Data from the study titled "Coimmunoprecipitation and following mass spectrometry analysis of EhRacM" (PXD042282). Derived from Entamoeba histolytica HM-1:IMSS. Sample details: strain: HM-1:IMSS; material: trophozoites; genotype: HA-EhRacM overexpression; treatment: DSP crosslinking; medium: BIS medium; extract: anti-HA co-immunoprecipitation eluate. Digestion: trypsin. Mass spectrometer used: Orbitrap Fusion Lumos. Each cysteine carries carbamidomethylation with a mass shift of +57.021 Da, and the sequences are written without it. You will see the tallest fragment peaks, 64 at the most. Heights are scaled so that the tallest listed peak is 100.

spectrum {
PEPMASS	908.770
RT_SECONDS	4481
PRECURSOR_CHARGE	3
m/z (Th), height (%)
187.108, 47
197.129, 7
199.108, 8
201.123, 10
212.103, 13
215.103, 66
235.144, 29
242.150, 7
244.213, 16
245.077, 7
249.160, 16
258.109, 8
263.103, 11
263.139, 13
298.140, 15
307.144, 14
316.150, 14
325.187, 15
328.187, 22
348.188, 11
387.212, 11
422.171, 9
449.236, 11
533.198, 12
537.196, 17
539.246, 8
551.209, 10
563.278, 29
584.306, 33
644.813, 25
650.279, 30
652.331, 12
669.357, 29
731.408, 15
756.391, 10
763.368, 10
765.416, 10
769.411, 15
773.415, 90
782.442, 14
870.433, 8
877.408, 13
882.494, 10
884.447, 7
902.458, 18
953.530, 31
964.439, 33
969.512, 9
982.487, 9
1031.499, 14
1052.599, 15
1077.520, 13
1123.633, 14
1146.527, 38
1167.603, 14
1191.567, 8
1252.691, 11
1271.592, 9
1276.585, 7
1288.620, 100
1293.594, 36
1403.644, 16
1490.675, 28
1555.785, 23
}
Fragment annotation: 348.188 y(3), 449.236 y(4), 563.278 y(5), 773.415 y(7), 387.212 y(7) 2+, 902.458 y(8), 1031.499 y(9), 1146.527 y(10), 1293.594 y(11), 669.357 b(6), 782.442 b(7), 756.391 y(7)-NH3, 884.447 y(8)-H2O, 1490.675 y(13)-NH3, 539.246 b(5)-NH3, 652.331 b(6)-NH3, 765.416 b(7)-NH3, 298.140 TDV-H2O internal, 316.150 TDV internal, 325.187 PIN internal
Best candidate: ALQENLIGGYGTDVFDEEPINTSNK (prob. 90%)
Modified residues: none; Molecular formula: C118H182N30O44; Theoretical neutral mass: 2723.2926 Da; Protein: D-glycerate dehydrogenase, putative (EHI_134030, A0A8U0WPL6); Protein positions: 247-271; Organism: Entamoeba histolytica; Precursor neutral mass: 2723.288 Da; Order not fixed by the main ion series: A1-L6, G8-V14, P19-I20, S23-K25
Likely interfering peptide: DVLSDPNLSNILDDCK [z=2] - 215.103 b(2), 307.144 y(2), 328.187 b(3), 422.171 y(3), 537.196 y(4), 650.279 y(5), 763.368 y(6), 877.408 y(7), 964.439 y(8), 1077.520 y(9), 1191.567 y(10), 1288.620 y(11), 1403.644 y(12)